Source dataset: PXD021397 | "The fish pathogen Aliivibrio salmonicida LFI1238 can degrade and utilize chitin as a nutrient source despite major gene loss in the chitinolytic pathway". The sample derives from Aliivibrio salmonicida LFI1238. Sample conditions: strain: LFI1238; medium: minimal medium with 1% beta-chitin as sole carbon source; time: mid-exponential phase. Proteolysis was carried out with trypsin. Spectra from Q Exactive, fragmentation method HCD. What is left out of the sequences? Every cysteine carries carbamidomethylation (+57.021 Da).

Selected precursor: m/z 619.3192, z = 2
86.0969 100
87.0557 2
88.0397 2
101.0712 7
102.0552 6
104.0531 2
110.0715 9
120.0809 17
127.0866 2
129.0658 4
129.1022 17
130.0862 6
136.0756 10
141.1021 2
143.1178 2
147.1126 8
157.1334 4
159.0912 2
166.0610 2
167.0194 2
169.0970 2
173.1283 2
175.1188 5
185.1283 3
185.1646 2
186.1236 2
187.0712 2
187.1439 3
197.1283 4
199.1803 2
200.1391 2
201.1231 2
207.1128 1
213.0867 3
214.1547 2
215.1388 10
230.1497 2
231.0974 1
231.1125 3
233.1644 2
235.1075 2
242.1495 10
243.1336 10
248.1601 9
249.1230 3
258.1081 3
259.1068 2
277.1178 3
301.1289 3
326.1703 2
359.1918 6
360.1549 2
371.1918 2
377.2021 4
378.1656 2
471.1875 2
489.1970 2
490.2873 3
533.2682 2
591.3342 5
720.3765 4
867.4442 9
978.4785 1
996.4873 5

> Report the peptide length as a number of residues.
11 residues long.

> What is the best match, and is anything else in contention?
GAIEFETIETK
Estimated confidence: very strong, 99%
Also possible: none close

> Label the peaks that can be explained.
147.11 = y1, 248.16 = y2, 377.20 = y3, 490.29 = y4, 591.33 = y5, 720.38 = y6, 867.44 = y7, 996.49 = y8, 129.07 = b2, 242.15 = b3, 371.19 = b4, 129.10 = y1-H2O, 130.09 = y1-NH3, 230.15 = y2-H2O, 359.19 = y3-H2O, 978.48 = y8-H2O, 101.07 = a2, 214.15 = a3, 157.13 = int(AI-CO), 185.13 = int(AI), 187.14 = int(TI-CO), 197.13 = int(TI-H2O), 213.09 = int(ET-H2O), 215.14 = int(TI), 231.10 = int(ET), 243.13 = int(IE), 249.12 = int(EF-CO), 259.11 = int(EF-H2O), 277.12 = int(EF), 360.15 = int(FET-H2O), 378.17 = int(FET), 86.10 = immonium L/I, 102.06 = immonium E, 120.08 = immonium F

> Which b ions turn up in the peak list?
b2, b3 and b4.

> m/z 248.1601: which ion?
m/z 248.1601 is identified as y2, representing the last 2 residues (TK), charge 1+.